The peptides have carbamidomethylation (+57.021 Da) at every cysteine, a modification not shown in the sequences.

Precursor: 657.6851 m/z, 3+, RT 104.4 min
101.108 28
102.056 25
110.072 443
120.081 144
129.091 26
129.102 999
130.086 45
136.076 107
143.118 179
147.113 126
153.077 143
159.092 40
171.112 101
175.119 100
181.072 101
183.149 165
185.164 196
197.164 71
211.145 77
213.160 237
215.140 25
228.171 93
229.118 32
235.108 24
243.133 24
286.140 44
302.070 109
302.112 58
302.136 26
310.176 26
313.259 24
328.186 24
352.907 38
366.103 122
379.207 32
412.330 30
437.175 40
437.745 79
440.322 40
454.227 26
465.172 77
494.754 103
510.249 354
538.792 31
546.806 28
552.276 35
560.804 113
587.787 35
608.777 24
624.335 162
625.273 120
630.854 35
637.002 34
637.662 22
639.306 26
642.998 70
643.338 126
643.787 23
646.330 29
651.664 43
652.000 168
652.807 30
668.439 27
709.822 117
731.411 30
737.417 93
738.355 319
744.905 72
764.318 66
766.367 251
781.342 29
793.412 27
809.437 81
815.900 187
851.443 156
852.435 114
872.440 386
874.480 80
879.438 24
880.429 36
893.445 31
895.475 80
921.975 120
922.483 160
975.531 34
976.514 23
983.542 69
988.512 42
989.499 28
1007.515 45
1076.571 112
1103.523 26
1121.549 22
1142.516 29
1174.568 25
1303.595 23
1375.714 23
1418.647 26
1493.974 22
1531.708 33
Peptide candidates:
  KVLVLDEADHLLDMGFR (0.99)
Share of listed intensity explained: 50% | Cleavages seen: 15 of 16 | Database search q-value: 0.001 | Measured neutral mass: 1970.033 Da | Cleavage: one end was not made by the enzyme | Order not shown by the fragments: G15-F16
Peak annotations:
- y(1), 175.119
- y(3), 379.207
- y(4), 510.249
- y(5), 625.273
- y(6), 738.355
- y(7), 851.443
- y(8), 988.512
- y(8)(2+), 494.754
- y(9), 1103.523
- y(9)(2+), 552.276
- y(10), 1174.568
- y(10)(2+), 587.787
- y(11), 1303.595
- y(12), 1418.647
- y(12)(2+), 709.822
- y(13), 1531.708
- y(13)(2+), 766.367
- y(14)(2+), 815.900
- y(15)(2+), 872.440
- y(16)(2+), 921.975
- b(2), 228.171
- b(4), 440.322
- b(6), 668.439
- b(9), 983.542
- b(10)(2+), 560.804
- b(13)(2+), 731.411
- y(11)-NH3(2+), 643.787
- b(2)-NH3, 211.145
- a(1), 101.108
- a(3), 313.259
- a(4), 412.330
- p-NH3(3+), 652.000
- internal VL-CO, 185.164
- internal VL, 213.160
- internal LD, 229.118
- internal VLD, 328.186
- imm. E, 102.056
- imm. H, 110.072
- imm. F, 120.081
- y(16)(2+) isotope, 922.483

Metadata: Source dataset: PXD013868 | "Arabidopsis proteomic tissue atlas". The sample was taken from Arabidopsis thaliana. The protease here was trypsin. Fragmentation by HCD; spectra measured on Q Exactive HF.